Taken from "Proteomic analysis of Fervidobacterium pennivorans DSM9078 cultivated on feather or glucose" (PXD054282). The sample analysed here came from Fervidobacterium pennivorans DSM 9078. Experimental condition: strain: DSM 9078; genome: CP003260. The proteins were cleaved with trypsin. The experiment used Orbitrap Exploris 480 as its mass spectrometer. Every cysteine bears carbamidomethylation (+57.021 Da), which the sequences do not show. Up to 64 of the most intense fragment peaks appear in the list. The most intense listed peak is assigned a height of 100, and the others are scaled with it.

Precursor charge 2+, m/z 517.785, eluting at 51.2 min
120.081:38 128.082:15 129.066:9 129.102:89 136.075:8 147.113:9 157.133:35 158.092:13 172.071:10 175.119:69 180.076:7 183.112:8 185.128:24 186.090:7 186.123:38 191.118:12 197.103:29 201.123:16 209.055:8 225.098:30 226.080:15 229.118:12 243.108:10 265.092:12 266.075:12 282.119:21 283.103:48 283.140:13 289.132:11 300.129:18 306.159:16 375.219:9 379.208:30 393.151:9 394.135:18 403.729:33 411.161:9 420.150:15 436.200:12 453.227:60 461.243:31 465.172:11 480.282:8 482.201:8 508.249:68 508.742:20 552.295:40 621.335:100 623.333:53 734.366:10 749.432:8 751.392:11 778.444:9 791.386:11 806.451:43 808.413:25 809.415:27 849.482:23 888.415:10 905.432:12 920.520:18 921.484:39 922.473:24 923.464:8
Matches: {"LDGKLEGFR": 0.99}
Modified residues: none | Theoretical neutral mass: 1033.5556 Da | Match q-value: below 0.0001 | Protein match: Flagellin (Ferpe_1849, H9UEF6) | Organism: Fervidobacterium pennivorans | Observed mass: 1033.555 Da | Termini: one end was not made by the enzyme
Annotation: 175.119 y1 +R, 379.208 y3 +GF, 508.249 y4 +E, 621.335 y5 +L, 749.432 y6 +K, 375.219 y6^2+, 806.451 y7 +G, 403.729 y7^2+, 921.484 y8 +D, 461.243 y8^2+, 229.118 b2 +LD, 158.092 y1-NH3, 201.123 a2, 120.081 F immonium